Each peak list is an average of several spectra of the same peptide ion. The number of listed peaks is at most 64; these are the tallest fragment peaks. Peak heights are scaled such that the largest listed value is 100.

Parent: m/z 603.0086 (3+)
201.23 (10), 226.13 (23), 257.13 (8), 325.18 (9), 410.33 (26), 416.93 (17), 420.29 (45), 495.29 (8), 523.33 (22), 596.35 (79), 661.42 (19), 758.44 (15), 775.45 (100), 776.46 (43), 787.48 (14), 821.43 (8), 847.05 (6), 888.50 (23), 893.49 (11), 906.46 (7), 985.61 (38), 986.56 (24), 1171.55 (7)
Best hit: LLPQAIADPLNLQSWK
Estimated confidence: 99%
Molecular formula: C84H135N21O23
Cleavages seen: 8 of 15
Order not fixed by the main ion series: L2-A5, A7-D8, L12-Q13, S14-K16
Explained peaks:
y3	420.29
a5	495.29
b5	523.33
y5	661.42
y6-NH3	758.44
y6	775.45
y6 isotope	776.46
y15++	847.05
y7	888.50
y8	985.61
y8 isotope	986.56
y10	1171.55

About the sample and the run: The analysed material came from Escherichia coli. Fragmentation used: HCD. Fragment masses are of low resolution, good to about 0.5 m/z.